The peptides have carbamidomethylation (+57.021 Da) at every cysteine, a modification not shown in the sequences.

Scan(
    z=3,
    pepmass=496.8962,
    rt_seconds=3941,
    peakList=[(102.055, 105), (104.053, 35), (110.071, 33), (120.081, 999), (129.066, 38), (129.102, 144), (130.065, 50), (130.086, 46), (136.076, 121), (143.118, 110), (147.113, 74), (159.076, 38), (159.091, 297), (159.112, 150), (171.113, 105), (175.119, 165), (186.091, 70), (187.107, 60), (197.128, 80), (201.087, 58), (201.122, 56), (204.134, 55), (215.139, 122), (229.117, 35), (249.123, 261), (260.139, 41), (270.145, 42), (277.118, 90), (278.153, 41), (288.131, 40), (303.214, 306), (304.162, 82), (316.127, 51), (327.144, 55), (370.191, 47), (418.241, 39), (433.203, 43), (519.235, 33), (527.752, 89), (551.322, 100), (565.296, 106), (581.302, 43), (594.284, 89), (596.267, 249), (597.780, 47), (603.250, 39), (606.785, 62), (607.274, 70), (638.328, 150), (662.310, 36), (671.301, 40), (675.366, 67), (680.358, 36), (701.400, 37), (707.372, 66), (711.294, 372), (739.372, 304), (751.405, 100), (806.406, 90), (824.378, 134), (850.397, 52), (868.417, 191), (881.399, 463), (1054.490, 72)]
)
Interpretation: FEGTWETGYDKR
Certainty: 0.99
PTMs: none
Precursor mass error: -0.9 ppm
Matched intensity: 50%
Bonds covered: 10 of 11
Protein: Adhesion G protein-coupled receptor L1 (Adgrl1, Q80TR1)
Stretches of unproven order: G3-T4
Interpreted peaks:
102.055 imm E
120.081 imm F
136.076 imm Y
159.076 int. GT
159.091 imm W
175.119 y1
249.123 a2
277.118 b2
303.214 y2
316.127 b3-H2O
370.191 y6++
418.241 y3
519.235 y8-NH3++
527.752 y8++
581.302 y4
597.780 y10-H2O++
603.250 b5-H2O
606.785 y10++
638.328 y5
671.301 y11++
739.372 y6
850.397 y7-H2O
868.417 y7
1054.490 y8

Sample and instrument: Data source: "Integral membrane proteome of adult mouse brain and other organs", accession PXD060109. The origin of the sample is Mus musculus. Sample details: genotype: wild type; material: forebrain; extract: integral membrane fraction (carbonate-extracted); time: adult. Cleaved with trypsin.